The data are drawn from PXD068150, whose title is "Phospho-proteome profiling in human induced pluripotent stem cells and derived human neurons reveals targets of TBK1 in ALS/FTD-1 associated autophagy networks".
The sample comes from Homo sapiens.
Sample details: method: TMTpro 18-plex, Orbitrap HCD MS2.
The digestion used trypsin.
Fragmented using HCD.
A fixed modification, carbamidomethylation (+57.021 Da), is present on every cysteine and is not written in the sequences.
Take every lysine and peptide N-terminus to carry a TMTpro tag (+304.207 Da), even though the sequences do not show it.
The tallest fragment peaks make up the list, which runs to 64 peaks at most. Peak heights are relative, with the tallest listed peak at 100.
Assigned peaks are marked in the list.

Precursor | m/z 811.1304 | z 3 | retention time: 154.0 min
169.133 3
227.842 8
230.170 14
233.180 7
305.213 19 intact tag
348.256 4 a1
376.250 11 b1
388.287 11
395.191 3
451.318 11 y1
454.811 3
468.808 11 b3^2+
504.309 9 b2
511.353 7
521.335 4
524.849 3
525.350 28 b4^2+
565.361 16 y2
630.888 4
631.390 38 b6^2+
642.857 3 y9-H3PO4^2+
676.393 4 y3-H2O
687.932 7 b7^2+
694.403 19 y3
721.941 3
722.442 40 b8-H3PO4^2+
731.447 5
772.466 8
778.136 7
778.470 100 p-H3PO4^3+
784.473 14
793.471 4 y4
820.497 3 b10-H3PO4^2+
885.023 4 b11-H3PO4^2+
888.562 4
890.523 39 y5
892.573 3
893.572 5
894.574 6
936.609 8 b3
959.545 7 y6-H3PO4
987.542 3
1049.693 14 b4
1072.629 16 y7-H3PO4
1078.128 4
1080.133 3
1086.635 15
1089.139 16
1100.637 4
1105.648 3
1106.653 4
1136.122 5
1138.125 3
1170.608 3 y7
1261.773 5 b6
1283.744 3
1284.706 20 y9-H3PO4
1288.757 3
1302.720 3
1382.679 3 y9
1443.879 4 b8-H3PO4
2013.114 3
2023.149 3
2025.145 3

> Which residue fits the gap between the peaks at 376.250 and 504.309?
Subtraction gives 128.059, which matches the residue mass of glutamine (Q) (128.059).

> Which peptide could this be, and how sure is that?
AQKLPDLS[Phospho]PVENK
Match confidence: 0.99

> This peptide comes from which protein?
Protein PRRC2C (PRRC2C, Q9Y520), residues 2098 to 2110.

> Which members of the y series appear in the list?
y1, y2, y3, y4, y5, y7 and y9.

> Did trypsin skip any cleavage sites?
Missed after K3; count 1.

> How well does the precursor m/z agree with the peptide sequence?
That is an error of -0.5 ppm, since the calculated m/z is 811.1308.